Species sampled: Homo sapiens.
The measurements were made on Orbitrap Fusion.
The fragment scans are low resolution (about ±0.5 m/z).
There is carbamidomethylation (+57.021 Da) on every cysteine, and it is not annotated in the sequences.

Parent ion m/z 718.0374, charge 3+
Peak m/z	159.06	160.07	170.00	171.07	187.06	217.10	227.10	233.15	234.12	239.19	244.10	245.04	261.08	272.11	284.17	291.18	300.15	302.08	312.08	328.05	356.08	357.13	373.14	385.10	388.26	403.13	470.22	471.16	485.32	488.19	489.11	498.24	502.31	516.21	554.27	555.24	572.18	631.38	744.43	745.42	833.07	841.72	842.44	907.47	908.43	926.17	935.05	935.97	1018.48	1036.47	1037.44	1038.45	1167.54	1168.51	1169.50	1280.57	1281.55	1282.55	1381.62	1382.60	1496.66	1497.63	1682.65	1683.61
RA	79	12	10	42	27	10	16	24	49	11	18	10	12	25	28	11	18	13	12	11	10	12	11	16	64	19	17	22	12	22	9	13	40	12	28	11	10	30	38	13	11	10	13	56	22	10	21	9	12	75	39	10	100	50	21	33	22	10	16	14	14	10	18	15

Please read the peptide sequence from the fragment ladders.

A neutral mass of 2151.090 Da follows from the precursor at m/z 718.0374 with charge 3+.

y ladder from the C-terminus, baseline water + proton = 19.018:
y 291.18: +272.16 = a gap, not read here
y 388.26: +97.08 = P
y 502.31: +114.05 = N
y 631.38: +129.07 = E
y 744.43: +113.05 = L/I
y 907.47: +163.04 = Y
y 1036.47: +129.00 = E
y 1167.54: +131.07 = M
y 1280.57: +113.03 = L/I
y 1381.62: +101.05 = T
y 1496.66: +115.04 = D
y 1682.65: +185.99 = maybe W, or A + D, or E + G, or S + V; order not shown
The last y ion falls 469.45 short of MH+, which corresponds to a gap, not read here

b series from the N-terminal end, starting value H+ (1.007):
b2 171.07: +170.06 = maybe A + V, or G + L/I; order not shown
b3 284.17: +113.10 = L/I
b4 470.22: +186.05 = W

That gives [gap 170.06]LW[gap 185.99]DTLMEYLENP[gap 272.16]; these steps do not settle the rest. Any L could be I.

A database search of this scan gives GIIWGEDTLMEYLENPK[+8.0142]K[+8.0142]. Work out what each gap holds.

170.06 = GI (calculated 170.106)
185.99 = GE (calculated 186.064)
272.16 = K[+8.0142]K[+8.0142] (calculated 272.218)
Peptide mass: 2151.089 Da (calculated).

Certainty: 99%
Peak assignments:
m/z 159.06: immonium W
m/z 171.07: b_2
m/z 284.17: b_3
m/z 291.18: y_2
m/z 388.26: y_3
m/z 470.22: b_4
m/z 485.32: y_4-NH3
m/z 502.31: y_4
m/z 631.38: y_5
m/z 744.43: y_6
m/z 745.42: y_6 13C
m/z 833.07: y_14-H2O 2+
m/z 841.72: y_14 2+
m/z 907.47: y_7
m/z 908.43: y_7 13C
m/z 935.05: y_15 2+
m/z 1018.48: y_8-H2O
m/z 1036.47: y_8
m/z 1037.44: y_8 13C
m/z 1167.54: y_9
m/z 1168.51: y_9 13C
m/z 1280.57: y_10
m/z 1281.55: y_10 13C
m/z 1381.62: y_11
m/z 1382.60: y_11 13C
m/z 1496.66: y_12
m/z 1497.63: y_12 13C
m/z 1682.65: y_14
m/z 1683.61: y_14 13C